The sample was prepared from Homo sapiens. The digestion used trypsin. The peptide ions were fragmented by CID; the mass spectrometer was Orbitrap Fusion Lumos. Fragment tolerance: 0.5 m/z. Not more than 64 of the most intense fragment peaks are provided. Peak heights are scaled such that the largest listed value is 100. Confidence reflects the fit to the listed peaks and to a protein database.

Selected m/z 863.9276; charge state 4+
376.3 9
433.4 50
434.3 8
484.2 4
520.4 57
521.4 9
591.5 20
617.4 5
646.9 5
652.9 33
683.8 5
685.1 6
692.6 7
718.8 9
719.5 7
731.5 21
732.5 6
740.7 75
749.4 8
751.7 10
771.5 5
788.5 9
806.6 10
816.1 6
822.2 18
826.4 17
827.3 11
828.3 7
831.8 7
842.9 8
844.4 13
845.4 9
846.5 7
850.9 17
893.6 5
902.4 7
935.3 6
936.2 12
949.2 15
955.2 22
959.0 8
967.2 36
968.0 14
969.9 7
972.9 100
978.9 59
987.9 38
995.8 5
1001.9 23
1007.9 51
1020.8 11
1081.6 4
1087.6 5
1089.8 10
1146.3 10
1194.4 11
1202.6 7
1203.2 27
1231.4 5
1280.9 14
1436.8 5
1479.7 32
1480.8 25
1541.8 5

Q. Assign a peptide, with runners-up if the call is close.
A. [+42.0106]-AGDSEQTLQNHQQPNGGEPFLIGVSGGTASGK[+229.1629]
Estimated probability: 99%

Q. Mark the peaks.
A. 376.3 (y1) | 433.4 (y2) | 434.3 (y2 iso1) | 484.2 (b5-H2O) | 520.4 (y3) | 521.4 (y3 iso1) | 591.5 (y4) | 692.6 (y5) | 740.7 (b13++) | 788.5 (y7-H2O) | 806.6 (y7) | 826.4 (b8-H2O) | 827.3 (b8-H2O iso1) | 844.4 (b8) | 893.6 (y8) | 967.2 (b18++) | 987.9 (y19++) | 1089.8 (b20++) | 1146.3 (b21++) | 1202.6 (b22++) | 1231.4 (b23++) | 1280.9 (b24++) | 1479.7 (b13) | 1480.8 (b13 iso1)

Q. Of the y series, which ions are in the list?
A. y1, y2, y3, y4, y5, y7, y8 and y19.

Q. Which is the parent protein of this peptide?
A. Uridine-cytidine kinase 2 (UCK2, Q9BZX2), residues 2 to 33.

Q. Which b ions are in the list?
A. b8, b13, b18, b20, b21, b22, b23 and b24.

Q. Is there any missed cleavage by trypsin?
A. None present.